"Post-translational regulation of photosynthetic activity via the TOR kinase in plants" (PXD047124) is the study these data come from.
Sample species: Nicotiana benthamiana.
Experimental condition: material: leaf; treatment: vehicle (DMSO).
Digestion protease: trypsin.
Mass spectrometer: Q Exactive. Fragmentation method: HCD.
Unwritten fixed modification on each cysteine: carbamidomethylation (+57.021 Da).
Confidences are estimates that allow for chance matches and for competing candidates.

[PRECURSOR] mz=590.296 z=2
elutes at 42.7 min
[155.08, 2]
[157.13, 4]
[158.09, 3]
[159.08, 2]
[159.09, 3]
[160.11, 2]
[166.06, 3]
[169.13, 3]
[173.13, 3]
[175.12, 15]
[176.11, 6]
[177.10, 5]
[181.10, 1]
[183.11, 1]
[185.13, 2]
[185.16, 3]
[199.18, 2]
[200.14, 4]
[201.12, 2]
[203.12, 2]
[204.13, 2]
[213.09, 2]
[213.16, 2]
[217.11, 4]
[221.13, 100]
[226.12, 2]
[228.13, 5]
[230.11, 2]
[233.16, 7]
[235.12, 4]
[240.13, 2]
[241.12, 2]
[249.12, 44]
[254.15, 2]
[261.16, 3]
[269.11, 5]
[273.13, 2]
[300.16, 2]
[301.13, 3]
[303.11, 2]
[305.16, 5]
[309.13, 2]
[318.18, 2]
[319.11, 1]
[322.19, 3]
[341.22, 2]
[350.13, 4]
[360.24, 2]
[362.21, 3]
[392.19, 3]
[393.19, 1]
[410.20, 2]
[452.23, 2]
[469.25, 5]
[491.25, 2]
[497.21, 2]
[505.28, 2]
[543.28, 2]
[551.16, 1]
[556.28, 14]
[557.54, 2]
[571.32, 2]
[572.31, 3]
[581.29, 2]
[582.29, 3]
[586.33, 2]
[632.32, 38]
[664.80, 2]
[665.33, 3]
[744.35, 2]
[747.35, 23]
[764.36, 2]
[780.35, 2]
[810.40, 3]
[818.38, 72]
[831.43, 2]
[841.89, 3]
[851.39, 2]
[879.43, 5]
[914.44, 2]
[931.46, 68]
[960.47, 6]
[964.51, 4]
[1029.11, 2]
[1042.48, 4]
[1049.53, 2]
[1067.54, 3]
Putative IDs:
1. TFIADYFFR, high, 99%
Mods: none | Chemical formula: C59H78N12O14 | Cleavages seen: 7 of 8 | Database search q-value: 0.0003 | Neutral mass: 1178.577 Da | Residues the ladder does not order: T1-F2
Assignments:
221.13	a2
818.38	y6
931.46	y7
249.12	b2
632.32	y4
747.35	y5
175.12	y1
233.16	internal FI-CO
469.25	y3
305.16	y2-NH3
350.13	internal ADY
157.13	internal IA-CO
362.21	b3
322.19	y2
158.09	y1-NH3
261.16	internal FI
185.13	internal IA
914.44	y7-NH3
581.29	prec-H2O++
300.16	internal IAD
452.23	y3-NH3